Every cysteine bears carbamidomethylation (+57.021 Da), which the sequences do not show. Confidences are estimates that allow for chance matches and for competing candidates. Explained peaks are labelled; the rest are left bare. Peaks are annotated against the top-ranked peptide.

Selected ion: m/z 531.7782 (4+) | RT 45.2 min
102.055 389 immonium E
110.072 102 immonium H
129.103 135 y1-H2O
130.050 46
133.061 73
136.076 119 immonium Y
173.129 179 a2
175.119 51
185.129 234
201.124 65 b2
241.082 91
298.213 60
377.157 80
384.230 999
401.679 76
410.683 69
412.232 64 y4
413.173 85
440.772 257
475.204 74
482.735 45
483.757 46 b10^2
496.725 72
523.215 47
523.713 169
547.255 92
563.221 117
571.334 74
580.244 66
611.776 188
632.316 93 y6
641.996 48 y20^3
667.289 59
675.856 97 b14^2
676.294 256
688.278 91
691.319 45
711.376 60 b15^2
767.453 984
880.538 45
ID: TVEGTKAAAHVVEGAAGYAGHK
Match probability: 90%
Mods: none; Precursor mass error: +3.6 ppm; Intensity explained: 24%; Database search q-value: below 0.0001

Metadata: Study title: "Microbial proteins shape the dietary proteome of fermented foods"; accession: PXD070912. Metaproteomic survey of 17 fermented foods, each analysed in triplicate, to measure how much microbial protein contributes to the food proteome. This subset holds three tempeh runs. The protease here was trypsin. Instrument: Orbitrap Exploris 480, HCD.